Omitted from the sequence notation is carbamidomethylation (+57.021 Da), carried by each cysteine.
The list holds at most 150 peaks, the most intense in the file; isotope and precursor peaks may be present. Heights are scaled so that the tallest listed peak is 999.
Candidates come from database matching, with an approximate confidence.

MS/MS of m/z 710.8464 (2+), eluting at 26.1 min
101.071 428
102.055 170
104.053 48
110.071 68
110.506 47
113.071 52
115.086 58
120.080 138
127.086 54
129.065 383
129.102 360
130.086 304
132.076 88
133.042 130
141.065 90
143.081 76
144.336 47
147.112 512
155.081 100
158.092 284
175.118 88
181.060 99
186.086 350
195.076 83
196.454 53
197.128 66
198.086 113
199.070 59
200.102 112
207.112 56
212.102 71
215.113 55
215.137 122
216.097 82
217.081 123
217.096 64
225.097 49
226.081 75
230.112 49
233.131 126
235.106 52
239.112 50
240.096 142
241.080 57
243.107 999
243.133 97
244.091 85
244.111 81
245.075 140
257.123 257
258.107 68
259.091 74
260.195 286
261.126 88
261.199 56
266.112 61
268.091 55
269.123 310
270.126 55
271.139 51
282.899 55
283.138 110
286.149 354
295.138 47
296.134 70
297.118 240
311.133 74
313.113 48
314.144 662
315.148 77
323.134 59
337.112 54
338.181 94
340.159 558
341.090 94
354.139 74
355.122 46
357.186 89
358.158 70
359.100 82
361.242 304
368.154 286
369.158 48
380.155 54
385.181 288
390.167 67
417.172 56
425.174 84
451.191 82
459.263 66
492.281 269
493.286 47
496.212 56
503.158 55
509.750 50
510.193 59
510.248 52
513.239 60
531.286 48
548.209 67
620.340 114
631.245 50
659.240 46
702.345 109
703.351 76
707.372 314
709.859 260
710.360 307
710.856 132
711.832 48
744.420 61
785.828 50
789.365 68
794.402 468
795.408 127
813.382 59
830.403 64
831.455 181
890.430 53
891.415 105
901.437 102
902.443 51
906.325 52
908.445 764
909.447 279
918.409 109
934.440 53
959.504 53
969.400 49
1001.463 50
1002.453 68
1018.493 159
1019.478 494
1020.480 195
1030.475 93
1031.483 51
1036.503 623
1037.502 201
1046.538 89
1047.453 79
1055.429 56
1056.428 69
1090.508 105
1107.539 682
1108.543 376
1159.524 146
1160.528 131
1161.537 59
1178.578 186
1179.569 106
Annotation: 147.112 -> y(1); 260.195 -> y(2); 361.242 -> y(3); 492.281 -> y(4); 620.340 -> y(5); 707.372 -> y(6); 794.402 -> y(7); 908.445 -> y(8); 1036.503 -> y(9); 1107.539 -> y(10); 1178.578 -> y(11); 129.065 -> b(2); 243.107 -> b(3); 314.144 -> b(4); 385.181 -> b(5); 513.239 -> b(6); 129.102 -> y(1)-18; 130.086 -> y(1)-17; 890.430 -> y(8)-18; 891.415 -> y(8)-17; 1018.493 -> y(9)-18; 1019.478 -> y(9)-17; 509.750 -> y(9)-18^2; 1090.508 -> y(10)-17; 225.097 -> b(3)-18; 226.081 -> b(3)-17; 296.134 -> b(4)-18; 297.118 -> b(4)-17; 368.154 -> b(5)-17; 496.212 -> b(6)-17; 101.071 -> a(2); 215.113 -> a(3); 286.149 -> a(4); 357.186 -> a(5); 115.086 -> int(AA-28); 143.081 -> int(AA); 158.092 -> int(AN-28); 186.086 -> int(AN); 197.128 -> int(TL-18); 198.086 -> int(SQ-18); 200.102 -> int(AQ); 215.137 -> int(TL); 216.097 -> int(SQ); 257.123 -> int(ANA); 271.139 -> int(AAQ); 417.172 -> int(QNSS); 104.053 -> imm(M); 244.111 -> b(3) 13C; 261.199 -> y(2) 13C; 315.148 -> b(4) 13C; 369.158 -> b(5)-17 13C; 493.286 -> y(4) 13C; 510.248 -> y(9)-18^2 13C; 795.408 -> y(7) 13C; 909.447 -> y(8) 13C; 1020.480 -> y(9)-17 13C; 1037.502 -> y(9) 13C; 1108.543 -> y(10) 13C
Interpretation: GANAAQNSSQMTLK (0.99)
Mods: none
Elemental formula: C56H97N19O22S
Calculated mass: 1419.6776 Da
Error: +0.4 ppm
Backbone bonds with an ion: 12 of 13
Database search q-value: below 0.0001
Source protein: Zgc:158403 (zgc:158403, A0A671XXT1)
Protein positions: 6-19
Order not shown by the fragments: G1-A2

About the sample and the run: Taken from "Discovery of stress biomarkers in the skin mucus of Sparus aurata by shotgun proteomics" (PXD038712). Taxon: Sparus aurata. Sample conditions: material: skin mucus; treatment: hypoxia. Protease for the digest: trypsin. The instrument used was Q Exactive.